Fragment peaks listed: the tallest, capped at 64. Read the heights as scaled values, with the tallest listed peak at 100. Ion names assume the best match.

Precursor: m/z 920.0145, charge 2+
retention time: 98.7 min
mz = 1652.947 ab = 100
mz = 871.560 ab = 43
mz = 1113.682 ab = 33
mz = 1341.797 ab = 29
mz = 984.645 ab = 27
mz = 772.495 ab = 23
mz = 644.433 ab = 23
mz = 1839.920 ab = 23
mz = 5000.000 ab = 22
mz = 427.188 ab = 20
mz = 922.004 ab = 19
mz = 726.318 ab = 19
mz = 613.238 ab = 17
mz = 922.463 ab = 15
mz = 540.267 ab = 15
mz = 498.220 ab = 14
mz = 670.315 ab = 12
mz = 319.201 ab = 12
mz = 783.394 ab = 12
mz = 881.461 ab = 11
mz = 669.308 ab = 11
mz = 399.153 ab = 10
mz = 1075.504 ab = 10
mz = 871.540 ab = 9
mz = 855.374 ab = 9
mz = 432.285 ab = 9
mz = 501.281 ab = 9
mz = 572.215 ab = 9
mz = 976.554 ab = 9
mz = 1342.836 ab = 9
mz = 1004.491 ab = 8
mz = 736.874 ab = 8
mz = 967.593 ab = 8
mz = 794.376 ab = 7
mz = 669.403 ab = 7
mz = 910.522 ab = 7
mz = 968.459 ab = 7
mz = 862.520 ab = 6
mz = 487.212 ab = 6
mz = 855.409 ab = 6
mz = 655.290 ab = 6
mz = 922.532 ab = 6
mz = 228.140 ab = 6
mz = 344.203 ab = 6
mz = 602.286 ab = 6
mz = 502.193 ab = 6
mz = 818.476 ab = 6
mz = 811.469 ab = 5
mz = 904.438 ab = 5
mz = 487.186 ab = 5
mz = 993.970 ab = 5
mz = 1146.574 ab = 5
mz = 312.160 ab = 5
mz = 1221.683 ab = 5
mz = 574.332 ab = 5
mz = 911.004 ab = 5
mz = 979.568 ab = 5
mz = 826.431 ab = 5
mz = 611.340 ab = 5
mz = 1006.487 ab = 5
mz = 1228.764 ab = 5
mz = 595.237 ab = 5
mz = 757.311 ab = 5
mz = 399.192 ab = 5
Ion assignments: y3 +ATK 319.201; y4 +L 432.285; y6 +LV 644.433; y7 +Q 772.495; y8 +V 871.560; y9 +I 984.645; y10 +E 1113.682; y12 +DL 1341.797; y15 +PDV 1652.947; b4 399.153; b5 +V 498.220; b6 +D 613.238; b8 +LE 855.374; b9 +I 968.459; y15-NH3²⁺ 818.476; b6-H2O 595.237; precursor-H2O²⁺ 911.004; internal PDVDL 540.267; internal PDVDLE 669.308
Proposed peptides:
1. DAPDVDLEIVQLVLATK 99%
Molecular formula: C82H139N19O28
Calculated mass: 1838.0037 Da
Mass error: +5.8 ppm
Bond coverage: 11 of 16
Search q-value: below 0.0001
Order taken from the database: D1-A2, P3-D4, L12-V13, A15-K17

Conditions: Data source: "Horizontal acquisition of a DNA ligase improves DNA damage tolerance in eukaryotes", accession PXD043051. The sample was taken from Adineta vaga. The sample: material: whole animal soluble protein extract. Enzymatic digestion was performed using trypsin. The data come from timsTOF Pro.